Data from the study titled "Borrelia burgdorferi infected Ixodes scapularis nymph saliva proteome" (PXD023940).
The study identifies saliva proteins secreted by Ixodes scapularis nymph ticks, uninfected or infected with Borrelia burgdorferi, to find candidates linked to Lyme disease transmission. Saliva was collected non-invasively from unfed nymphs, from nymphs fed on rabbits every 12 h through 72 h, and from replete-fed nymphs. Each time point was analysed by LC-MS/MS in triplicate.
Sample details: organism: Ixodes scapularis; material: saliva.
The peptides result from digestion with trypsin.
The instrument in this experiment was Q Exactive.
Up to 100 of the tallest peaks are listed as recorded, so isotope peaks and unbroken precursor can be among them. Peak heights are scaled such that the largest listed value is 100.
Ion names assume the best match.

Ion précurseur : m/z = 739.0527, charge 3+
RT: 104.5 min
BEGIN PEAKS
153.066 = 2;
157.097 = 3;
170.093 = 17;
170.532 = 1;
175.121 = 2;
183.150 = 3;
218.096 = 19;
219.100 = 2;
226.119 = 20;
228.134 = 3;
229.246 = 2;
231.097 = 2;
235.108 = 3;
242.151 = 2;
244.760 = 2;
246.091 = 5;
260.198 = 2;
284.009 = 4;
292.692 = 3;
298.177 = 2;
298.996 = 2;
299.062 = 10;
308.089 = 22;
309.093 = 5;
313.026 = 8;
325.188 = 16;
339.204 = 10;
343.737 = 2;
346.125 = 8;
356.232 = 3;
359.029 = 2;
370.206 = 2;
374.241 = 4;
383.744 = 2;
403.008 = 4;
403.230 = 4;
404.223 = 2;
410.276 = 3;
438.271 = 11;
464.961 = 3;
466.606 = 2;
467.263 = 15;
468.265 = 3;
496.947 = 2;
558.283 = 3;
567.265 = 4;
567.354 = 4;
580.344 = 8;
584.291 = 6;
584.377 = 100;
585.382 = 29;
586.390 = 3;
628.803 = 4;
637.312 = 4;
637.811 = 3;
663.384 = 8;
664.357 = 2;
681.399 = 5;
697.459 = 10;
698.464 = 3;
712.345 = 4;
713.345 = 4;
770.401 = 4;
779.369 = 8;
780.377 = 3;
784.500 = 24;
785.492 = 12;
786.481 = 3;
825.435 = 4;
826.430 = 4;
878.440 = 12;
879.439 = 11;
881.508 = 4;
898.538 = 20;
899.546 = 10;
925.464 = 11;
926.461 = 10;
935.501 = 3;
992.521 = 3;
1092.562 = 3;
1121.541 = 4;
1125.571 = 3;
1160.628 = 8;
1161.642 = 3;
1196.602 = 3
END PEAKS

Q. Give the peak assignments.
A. [(260.198, "y2"), (374.241, "y3"), (584.377, "y5"), (292.692, "y5^2"), (697.459, "y6"), (784.500, "y7"), (898.538, "y8"), (1160.628, "y10"), (246.091, "b2"), (584.291, "b5"), (712.345, "b6"), (825.435, "b7"), (356.232, "y3-H2O"), (567.354, "y5-NH3"), (383.744, "y7-H2O^2"), (881.508, "y8-NH3"), (567.265, "b5-NH3"), (218.096, "a2"), (226.119, "int(PQ)"), (228.134, "int(LN)"), (231.097, "int(TE)"), (242.151, "int(QL)"), (298.177, "int(SLP)"), (325.188, "int(PLN)"), (339.204, "int(PQL)"), (346.125, "int(TED)"), (438.271, "int(LPLN)"), (467.263, "int(PQLQ)"), (580.344, "int(PQLQL)"), (681.399, "int(PQLQLT)"), (219.100, "a2 13C"), (468.265, "int(PQLQ) 13C"), (585.382, "y5 13C"), (586.390, "y5 13C2"), (698.464, "y6 13C"), (713.345, "b6 13C"), (899.546, "y8 13C")]

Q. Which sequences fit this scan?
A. NMPQLQLTEDFNSLPLNLK, very strong

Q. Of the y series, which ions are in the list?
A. y2, y3, y5, y6, y7, y8 and y10.